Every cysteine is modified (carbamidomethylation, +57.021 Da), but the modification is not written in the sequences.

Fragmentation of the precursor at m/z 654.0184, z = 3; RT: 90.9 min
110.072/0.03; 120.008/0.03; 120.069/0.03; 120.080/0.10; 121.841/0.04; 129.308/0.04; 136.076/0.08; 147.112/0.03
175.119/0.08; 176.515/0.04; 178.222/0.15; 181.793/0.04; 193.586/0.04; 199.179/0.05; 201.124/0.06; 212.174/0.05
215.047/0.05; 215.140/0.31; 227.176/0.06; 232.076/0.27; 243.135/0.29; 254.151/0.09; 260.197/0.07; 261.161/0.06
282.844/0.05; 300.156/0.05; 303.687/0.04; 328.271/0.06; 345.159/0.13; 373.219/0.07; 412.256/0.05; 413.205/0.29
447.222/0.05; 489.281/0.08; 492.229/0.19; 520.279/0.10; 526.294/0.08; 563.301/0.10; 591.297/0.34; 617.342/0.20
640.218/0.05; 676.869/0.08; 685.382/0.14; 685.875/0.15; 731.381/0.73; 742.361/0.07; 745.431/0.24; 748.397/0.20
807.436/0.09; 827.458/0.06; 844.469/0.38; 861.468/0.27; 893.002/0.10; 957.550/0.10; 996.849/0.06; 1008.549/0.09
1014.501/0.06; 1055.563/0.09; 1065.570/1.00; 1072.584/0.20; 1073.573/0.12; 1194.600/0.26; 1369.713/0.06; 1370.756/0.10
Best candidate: ACLFVPSIDLLNQNSLR
Probability: 0.99
Modifications: only the fixed ones | Elemental formula: C86H142N24O26S | Calculated mass: 1959.0248 Da | Precursor mass error: +4.4 ppm | Share of listed intensity explained: 40% | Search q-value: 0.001 | Precursor neutral mass: 1959.033 Da | Order not fixed by the main ion series: A1-C2, P6-I8, N14-L16
Peaks accounted for:
- y_1+, 175.119
- y_4+, 489.281
- y_5+, 617.342
- y_6+, 731.381
- y_7+, 844.469
- y_8+, 957.550
- y_9+, 1072.584
- y_12++, 685.382
- b_2+, 232.076
- b_3+, 345.159
- b_4+, 492.229
- b_5+, 591.297
- y_9-NH3+, 1055.563
- y_12-NH3++, 676.869
- a_5+, 563.301
- internal-PSID, 413.205
- immonium F, 120.080

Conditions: For digestion, trypsin was used. Mass spectrometer: Orbitrap Fusion Lumos. Fragmentation method: HCD.